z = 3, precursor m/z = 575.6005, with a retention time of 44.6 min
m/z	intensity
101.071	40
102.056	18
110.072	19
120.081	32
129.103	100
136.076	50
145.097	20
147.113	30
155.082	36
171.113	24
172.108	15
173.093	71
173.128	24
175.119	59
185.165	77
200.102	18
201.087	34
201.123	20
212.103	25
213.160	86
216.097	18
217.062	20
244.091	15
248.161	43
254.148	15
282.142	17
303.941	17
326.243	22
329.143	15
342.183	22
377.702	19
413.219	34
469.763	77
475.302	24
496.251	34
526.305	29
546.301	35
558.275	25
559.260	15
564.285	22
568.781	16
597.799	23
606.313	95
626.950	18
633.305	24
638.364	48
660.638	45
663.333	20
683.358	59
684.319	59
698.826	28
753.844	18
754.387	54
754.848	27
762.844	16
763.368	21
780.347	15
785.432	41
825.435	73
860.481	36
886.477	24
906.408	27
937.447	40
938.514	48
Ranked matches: {"AEQMELDKTGC[Carbamidomethyl]VDTK": 0.90}
Mods: carbamidomethylation on C11; Molecular formula: C69H117N19O28S2; Theoretical neutral mass: 1723.7757 Da; Mass error: +2.3 ppm; Explained intensity: 21%; Backbone bonds with an ion: 7 of 14; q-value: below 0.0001; Protein: Collagen alpha-5(VI) chain (Col6a5, A6H584); Order taken from the database: A1-E2, L6-K8, T9-D13
Ion assignments: 147.113: y1; 248.161: y2; 780.347: y7; 568.781: y10++; 633.305: y11++; 698.826: y12++; 762.844: y13++; 201.087: b2; 329.143: b3; 129.103: y1-H2O; 753.844: y13-H2O++; 173.093: a2; 101.071: imm. Q; 102.056: imm. E
Looks chimeric with: VLIAAHGNSLR [z=2] - 175.119: y1; 213.160: b2; 326.243: b3; 546.301: y5; 683.358: y6; 825.435: y8; 938.514: y9

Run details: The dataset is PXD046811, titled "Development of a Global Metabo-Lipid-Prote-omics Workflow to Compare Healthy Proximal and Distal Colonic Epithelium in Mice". The sample under study is from Mus musculus. Recorded for this sample: genotype: wild type; health: healthy. The sample was digested using trypsin. Instrument = Q Exactive HF-X; fragmentation = HCD.